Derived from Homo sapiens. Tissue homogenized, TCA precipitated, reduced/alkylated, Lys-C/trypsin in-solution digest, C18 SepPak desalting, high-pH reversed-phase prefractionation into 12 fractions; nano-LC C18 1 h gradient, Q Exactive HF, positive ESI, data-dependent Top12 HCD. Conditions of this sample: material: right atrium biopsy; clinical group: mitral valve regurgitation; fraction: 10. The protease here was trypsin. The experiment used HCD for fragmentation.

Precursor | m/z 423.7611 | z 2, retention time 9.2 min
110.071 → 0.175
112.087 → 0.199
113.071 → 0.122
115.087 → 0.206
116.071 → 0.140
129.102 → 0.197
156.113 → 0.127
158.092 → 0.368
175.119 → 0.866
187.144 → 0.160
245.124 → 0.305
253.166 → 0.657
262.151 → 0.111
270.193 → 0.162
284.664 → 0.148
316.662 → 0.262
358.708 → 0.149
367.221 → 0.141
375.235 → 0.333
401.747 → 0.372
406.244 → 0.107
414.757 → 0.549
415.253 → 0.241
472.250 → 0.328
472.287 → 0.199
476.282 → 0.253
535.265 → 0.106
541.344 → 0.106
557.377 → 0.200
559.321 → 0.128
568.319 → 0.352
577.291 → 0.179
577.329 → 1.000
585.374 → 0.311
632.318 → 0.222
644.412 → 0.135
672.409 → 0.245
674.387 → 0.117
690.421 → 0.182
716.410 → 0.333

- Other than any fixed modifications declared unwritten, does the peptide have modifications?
  No reportable modification.

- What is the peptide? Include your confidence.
  - LRTTISR: 99%

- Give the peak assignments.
  immonium R-NH3 112.087; y1-NH3 158.092; y1 175.119; y2-NH3 245.124; b2-NH3 253.166; y2 262.151; b2 270.193; y6-NH3^2 358.708; y6^2 367.221; y3 375.235; precursor-H2O^2 414.757; b4 472.287; y4 476.282; a5 557.377; y5-H2O 559.321; y5 577.329; b5 585.374; a6 644.412; b6 672.409; y6-NH3 716.410